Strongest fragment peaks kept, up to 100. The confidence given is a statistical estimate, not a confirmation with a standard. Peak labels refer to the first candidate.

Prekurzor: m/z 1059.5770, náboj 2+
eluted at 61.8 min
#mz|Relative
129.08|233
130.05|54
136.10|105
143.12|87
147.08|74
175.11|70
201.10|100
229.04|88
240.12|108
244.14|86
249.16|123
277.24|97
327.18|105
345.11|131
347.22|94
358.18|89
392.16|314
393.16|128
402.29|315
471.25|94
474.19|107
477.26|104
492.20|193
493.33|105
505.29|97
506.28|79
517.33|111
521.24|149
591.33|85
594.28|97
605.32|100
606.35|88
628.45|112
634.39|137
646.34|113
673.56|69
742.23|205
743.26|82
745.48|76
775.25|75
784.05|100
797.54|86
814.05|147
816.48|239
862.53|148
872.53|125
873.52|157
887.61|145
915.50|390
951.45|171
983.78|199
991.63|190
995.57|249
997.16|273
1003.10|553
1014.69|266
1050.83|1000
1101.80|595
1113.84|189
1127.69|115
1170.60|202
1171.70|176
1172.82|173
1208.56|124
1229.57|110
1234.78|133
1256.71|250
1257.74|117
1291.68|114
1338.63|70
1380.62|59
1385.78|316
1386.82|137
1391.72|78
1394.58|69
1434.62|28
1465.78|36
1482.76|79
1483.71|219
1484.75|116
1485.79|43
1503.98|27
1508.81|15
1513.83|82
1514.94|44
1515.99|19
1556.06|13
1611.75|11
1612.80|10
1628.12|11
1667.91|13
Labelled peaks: 147.08 -> y1+ +K | 402.29 -> y3+ +VR | 517.33 -> y4+ +D | 646.34 -> y5+ +E | 745.48 -> y6+ +V | 816.48 -> y7+ +A | 915.50 -> y8+ +V | 1014.69 -> y9+ +V | 1127.69 -> y10+ +L | 1256.71 -> y11+ +E | 1385.78 -> y12+ +E | 1513.83 -> y13+ +K | 814.05 -> y14++ +L | 887.61 -> y15++ +F | 345.11 -> b3+ +ESQ | 492.20 -> b4+ +F | 605.32 -> b5+ +L | 862.53 -> b7+ +KE | 991.63 -> b8+ +E | 129.08 -> y1-H2O+ | 327.18 -> b3-H2O+ | 474.19 -> b4-H2O+ | 1050.83 -> precursor-H2O++ | 1257.74 -> y11+ isotope | 1386.82 -> y12+ isotope | 1514.94 -> y13+ isotope
Match: ESQFLKEELVVAVEDVRK
Reliability: 0.99
PTMs: none; Mass error: +1.2 ppm; Bond coverage: 14 of 17; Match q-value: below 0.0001; Protein: Catenin alpha-1 (Ctnna1, P26231); Protein positions: 82-99; Precursor neutral mass: 2117.139 Da

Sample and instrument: Sample from Mus musculus. Recorded for this sample: strain: TX1072 female embryonic stem cell line or derived clone; material: embryonic stem cell nuclear extract; extract: anti-FLAG immunoprecipitation, on-bead digest. Digested with trypsin. The instrument in this experiment was Orbitrap Fusion; ions were fragmented by HCD. The fragment scans are low resolution (about ±0.5 m/z).